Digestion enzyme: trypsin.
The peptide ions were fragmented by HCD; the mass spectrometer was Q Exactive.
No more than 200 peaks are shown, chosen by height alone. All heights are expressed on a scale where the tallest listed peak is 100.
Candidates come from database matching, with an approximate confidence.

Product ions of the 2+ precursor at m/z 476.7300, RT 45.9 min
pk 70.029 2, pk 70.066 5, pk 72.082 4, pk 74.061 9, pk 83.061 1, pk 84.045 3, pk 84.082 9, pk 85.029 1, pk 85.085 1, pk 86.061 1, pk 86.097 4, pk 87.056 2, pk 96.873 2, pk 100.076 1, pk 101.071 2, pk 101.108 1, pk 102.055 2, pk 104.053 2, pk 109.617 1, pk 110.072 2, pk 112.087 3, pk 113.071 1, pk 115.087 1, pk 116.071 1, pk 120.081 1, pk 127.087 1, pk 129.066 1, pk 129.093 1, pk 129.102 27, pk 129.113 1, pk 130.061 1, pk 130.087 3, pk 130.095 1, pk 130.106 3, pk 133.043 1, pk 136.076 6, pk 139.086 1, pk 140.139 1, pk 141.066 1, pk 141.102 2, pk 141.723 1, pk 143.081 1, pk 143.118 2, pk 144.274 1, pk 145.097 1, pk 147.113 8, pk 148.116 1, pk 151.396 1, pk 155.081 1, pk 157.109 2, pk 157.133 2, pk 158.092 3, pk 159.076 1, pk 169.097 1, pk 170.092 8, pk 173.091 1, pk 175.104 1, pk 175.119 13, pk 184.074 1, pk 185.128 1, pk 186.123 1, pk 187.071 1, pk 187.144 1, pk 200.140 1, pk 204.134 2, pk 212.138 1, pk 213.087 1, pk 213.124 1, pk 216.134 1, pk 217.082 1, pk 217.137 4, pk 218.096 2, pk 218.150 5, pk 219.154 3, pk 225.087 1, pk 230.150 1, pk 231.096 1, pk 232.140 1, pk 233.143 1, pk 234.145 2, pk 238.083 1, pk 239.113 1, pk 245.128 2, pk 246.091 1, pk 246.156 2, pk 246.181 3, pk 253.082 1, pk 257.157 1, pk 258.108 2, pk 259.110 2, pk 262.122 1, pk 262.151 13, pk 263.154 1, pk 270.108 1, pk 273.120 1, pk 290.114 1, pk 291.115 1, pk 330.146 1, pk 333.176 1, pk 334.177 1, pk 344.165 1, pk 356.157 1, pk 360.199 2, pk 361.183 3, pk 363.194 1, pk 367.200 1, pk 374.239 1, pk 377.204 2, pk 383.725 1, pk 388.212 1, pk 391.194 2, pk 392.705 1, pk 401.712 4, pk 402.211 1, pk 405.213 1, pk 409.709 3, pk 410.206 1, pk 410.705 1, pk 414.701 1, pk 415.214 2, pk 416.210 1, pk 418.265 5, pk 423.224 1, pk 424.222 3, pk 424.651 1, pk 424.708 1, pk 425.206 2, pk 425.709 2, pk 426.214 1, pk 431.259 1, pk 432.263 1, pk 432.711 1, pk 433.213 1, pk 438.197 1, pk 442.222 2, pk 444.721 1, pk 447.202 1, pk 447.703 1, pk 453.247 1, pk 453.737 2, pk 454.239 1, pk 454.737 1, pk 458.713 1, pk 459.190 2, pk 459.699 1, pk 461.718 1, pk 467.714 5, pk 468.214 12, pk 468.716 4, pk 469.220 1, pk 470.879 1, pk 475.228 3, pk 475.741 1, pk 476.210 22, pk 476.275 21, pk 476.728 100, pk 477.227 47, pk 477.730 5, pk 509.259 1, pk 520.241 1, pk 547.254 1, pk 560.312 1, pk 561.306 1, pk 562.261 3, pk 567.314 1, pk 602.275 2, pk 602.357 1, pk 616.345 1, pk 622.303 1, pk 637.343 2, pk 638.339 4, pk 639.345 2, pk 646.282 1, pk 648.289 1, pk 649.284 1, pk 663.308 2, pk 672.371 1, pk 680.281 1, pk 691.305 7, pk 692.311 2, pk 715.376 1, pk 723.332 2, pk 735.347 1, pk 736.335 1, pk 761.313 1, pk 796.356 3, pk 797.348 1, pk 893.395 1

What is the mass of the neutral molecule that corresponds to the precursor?
951.445 Da, i.e. (m/z − 1.00728) × 2.

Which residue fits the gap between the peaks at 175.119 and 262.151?
Delta = 87.032; match: serine (S) (residue mass 87.032).

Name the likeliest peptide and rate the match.
RFEEESR - firm

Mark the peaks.
84.05 (imm E-18) | 102.06 (imm E) | 112.09 (imm R-17) | 120.08 (imm F) | 129.11 (a1) | 157.11 (y1-18) | 158.09 (y1-17) | 175.12 (y1) | 245.13 (y2-17) | 262.15 (y2) | 263.15 (y2 iso1) | 273.12 (b4-17^2) | 391.19 (y3) | 415.21 (b3-18) | 433.21 (b3) | 468.21 (precursor-17^2) | 468.72 (precursor-17^2 iso1) | 469.22 (precursor-17^2 iso2) | 476.73 (precursor^2) | 477.23 (precursor^2 iso1) | 477.73 (precursor^2 iso2) | 520.24 (y4) | 562.26 (b4) | 649.28 (y5) | 663.31 (a5) | 691.31 (b5) | 692.31 (b5 iso1) | 761.31 (b6-17) | 796.36 (y6)